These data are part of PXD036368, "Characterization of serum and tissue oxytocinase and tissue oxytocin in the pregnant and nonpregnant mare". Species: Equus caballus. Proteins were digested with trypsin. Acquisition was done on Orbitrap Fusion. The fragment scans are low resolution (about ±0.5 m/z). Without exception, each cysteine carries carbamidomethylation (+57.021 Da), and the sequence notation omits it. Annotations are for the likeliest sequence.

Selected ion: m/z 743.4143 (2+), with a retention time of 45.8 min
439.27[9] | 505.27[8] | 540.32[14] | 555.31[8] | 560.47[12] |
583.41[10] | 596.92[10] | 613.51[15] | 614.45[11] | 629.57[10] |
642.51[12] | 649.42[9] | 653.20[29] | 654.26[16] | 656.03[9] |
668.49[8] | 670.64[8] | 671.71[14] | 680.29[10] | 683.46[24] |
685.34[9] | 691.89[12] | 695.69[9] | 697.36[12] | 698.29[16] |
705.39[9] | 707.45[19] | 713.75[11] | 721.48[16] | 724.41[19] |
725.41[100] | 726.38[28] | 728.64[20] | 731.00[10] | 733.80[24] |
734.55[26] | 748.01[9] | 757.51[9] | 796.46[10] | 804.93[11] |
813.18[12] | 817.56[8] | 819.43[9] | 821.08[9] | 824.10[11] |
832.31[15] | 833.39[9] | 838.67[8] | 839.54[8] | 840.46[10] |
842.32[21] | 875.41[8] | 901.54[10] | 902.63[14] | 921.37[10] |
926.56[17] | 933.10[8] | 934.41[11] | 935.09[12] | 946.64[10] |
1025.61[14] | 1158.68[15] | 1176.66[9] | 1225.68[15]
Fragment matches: y3 +EKY 439.27; y4 +T 540.32; y8 926.56; y9 +V 1025.61; y11 +SI 1225.68; y11²⁺ 613.51; b5 560.47; b9 946.64; b11 +TE 1176.66; b11-H2O 1158.68
Peptide call: FLSIVSSVLTEKY [0.99]
Mass error: +0.9 ppm; From protein: Hemoglobin subunit zeta (HBZ1, P13787); Location: 129-141; Species: Equus caballus; Precursor neutral mass: 1484.814 Da; Termini: one end was not made by the enzyme; Order not shown by the fragments: F1-L2, S3-I4, S6-L9, K12-Y13